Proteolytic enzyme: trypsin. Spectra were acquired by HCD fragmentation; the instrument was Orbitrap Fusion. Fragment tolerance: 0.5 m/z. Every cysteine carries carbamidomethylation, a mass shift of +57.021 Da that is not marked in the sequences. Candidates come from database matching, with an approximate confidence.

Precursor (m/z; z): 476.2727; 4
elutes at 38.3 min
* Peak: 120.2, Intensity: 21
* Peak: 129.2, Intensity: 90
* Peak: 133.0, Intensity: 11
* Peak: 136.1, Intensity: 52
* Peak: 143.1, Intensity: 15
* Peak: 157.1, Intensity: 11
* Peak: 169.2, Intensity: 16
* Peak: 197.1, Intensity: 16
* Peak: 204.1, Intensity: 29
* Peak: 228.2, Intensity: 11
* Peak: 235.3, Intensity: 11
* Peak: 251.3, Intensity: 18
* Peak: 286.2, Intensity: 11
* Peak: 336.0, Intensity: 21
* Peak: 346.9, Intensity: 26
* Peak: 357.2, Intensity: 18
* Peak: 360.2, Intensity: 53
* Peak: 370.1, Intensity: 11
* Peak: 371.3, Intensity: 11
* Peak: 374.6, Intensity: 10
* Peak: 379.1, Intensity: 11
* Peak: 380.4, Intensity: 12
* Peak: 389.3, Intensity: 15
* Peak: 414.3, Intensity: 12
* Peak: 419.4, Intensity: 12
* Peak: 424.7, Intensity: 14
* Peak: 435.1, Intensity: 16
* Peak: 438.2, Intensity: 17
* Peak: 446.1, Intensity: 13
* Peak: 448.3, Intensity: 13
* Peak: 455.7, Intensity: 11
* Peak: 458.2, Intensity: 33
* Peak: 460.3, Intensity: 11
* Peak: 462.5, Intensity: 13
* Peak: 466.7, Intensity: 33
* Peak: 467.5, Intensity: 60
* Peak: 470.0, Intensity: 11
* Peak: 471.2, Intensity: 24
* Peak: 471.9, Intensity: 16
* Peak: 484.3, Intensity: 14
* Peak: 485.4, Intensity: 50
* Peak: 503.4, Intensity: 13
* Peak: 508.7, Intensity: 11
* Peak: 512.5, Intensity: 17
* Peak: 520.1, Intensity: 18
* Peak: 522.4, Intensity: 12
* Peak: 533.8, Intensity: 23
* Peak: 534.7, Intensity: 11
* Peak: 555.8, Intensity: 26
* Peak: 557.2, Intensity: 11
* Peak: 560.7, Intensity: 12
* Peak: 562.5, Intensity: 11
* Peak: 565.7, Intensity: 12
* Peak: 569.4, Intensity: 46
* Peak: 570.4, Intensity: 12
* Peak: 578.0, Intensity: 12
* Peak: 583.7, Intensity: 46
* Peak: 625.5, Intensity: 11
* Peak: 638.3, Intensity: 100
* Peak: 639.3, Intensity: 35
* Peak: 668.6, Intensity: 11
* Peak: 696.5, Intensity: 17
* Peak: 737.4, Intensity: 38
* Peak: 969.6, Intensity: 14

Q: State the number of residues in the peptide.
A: The peptide has 19 residues.

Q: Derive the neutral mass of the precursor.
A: First m/z − 1.00728, then × 4: 1901.062 Da.

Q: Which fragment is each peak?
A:
y2 204.1
y4 360.2
y6 638.3
y7 737.4
y9 2+ 467.5
b2 228.2
b3 357.2
b10 969.6
b10 2+ 485.4
b11 2+ 533.8
b12 2+ 583.7
y1-H2O 129.2
y3-NH3 or b5 2+ 286.2
y9-H2O 2+ or y5-NH3 458.2
parent-H2O 4+ 471.9
immonium Y 136.1
y6 M+1 639.3

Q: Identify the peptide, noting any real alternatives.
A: VKEITGGKGVPVVYDGVGK
Posterior probability: 99%
Could also be: none close

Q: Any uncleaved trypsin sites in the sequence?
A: Missed sites: 2, after K2 and K8.

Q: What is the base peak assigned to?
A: m/z 638.3 is labelled y6, which refers to the last 6 residues (YDGVGK), charge 1+.

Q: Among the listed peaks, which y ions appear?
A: y2, y4, y6, y7 and y9.